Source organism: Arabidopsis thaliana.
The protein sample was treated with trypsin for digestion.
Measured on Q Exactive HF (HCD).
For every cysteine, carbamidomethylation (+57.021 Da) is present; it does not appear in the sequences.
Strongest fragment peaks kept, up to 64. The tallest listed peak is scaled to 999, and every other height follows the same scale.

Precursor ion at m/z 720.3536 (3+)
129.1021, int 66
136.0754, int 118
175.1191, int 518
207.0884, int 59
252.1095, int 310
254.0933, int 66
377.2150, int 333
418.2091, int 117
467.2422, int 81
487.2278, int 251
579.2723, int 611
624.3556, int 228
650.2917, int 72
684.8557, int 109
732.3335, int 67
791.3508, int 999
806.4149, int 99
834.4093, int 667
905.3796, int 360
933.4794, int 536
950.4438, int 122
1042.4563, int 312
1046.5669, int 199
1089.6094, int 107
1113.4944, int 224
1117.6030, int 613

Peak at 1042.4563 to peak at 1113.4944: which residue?
The distance between the peaks is 71.0381, which fits the residue mass of alanine (A), 71.0371.

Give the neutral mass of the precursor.
The neutral mass is 2158.039 Da, from (m/z − 1.00728) × 3.

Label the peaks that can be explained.
y1 +R at 175.1191, y3 +TT at 377.2150, y5 +SD at 579.2723, y7 +PD at 791.3508, y9 +HN at 1042.4563, y10 +A at 1113.4944, b5 at 487.2278, b6 +Y at 650.2917, b8 +AI at 834.4093, b9 +V at 933.4794, b9++ at 467.2422, b10 +I at 1046.5669, b11 +A at 1117.6030, b13++ +HN at 684.8557, a8 at 806.4149, a11 at 1089.6094, int. HN at 252.1095, imm(Y) at 136.0754

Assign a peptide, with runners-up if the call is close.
{"RASGDYAIVIAHNPDSDTTR": 0.99}

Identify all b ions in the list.
b5, b6, b8, b9, b10, b11 and b13.

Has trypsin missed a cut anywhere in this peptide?
1 skipped, after R1.